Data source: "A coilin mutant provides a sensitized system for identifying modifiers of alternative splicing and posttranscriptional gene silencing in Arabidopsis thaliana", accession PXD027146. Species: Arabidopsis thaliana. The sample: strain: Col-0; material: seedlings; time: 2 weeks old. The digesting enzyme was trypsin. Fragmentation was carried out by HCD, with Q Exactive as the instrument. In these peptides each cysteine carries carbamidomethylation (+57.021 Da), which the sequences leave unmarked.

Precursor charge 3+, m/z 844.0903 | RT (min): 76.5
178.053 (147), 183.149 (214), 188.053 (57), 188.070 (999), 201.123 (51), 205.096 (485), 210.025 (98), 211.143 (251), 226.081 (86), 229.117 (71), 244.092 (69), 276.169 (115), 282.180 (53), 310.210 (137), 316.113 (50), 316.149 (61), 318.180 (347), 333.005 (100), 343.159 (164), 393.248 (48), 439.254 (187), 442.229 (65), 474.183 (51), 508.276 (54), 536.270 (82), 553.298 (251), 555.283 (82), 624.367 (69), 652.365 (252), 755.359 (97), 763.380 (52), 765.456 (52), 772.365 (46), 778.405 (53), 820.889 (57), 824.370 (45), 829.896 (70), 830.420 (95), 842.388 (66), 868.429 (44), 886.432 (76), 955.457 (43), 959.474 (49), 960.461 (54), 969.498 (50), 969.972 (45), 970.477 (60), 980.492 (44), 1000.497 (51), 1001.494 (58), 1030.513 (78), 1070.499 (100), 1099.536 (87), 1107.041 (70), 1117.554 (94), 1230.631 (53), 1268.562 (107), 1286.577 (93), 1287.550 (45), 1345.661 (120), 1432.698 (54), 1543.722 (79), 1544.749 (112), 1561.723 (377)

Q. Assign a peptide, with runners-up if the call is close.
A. FKPLAGTDEASLDSEPLVENVLW
Probability: 0.99

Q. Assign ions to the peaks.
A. {"y1": 205.096, "y2": 318.180, "b2": 276.169, "b9": 959.474, "b10": 1030.513, "b11": 1117.554, "b12": 1230.631, "b13": 1345.661, "b14": 1432.698, "b15": 1561.723, "b16^2": 829.896, "b17^2": 886.432, "b19^2": 1000.497, "b21^2": 1107.041, "b11-18": 1099.536, "b15-18": 1543.722, "b15-18^2": 772.365, "b16-18^2": 820.889, "PLA internal": 282.180, "PLV internal": 310.210, "DEA internal": 316.113, "SLD internal": 316.149, "VEN internal": 343.159, "EPLV internal": 439.254, "VENV internal": 442.229, "PLVEN internal": 553.298, "PLVENV internal": 652.365}

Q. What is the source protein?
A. Coilin (COIL, Q8RWK8), residues 340 to 362.